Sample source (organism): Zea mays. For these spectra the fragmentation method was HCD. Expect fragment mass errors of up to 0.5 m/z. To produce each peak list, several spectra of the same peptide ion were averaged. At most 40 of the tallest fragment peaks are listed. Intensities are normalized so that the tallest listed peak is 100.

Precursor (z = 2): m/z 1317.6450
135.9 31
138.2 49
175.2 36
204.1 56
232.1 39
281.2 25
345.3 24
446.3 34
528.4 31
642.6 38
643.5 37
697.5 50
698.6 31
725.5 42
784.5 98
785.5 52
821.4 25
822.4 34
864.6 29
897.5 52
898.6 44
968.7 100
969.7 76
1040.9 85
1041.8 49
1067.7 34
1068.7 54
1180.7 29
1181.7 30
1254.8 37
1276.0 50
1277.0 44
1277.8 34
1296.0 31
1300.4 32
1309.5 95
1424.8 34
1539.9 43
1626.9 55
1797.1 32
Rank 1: QVFSTQM(+15.99)GLSDQ(+0.98)DIVALSGGHTLGR, 98%
Modifications: oxidation on M7 and deamidation on Q12
Matched intensity: 47%
Cleavages seen: 15 of 24
Matched peaks:
135.9 31 unknown
138.2 49 unknown
175.2 36 y1
204.1 56 unknown
232.1 39 y2
281.2 25 unknown
345.3 24 y3
446.3 34 y4
528.4 31 unknown
642.6 38 unknown
643.5 37 unknown
697.5 50 y7
698.6 31 unknown
725.5 42 unknown
784.5 98 y8
785.5 52 y8+i
821.4 25 b7-NH3
822.4 34 unknown
864.6 29 unknown
897.5 52 y9
898.6 44 unknown
968.7 100 y10
969.7 76 y10+i
1040.9 85 unknown
1041.8 49 unknown
1067.7 34 y11
1068.7 54 unknown
1180.7 29 y12
1181.7 30 unknown
1254.8 37 unknown
1276.0 50 unknown
1277.0 44 unknown
1277.8 34 unknown
1296.0 31 y13
1300.4 32 unknown
1309.5 95 unknown
1424.8 34 y14
1539.9 43 y15
1626.9 55 y16
1797.1 32 y18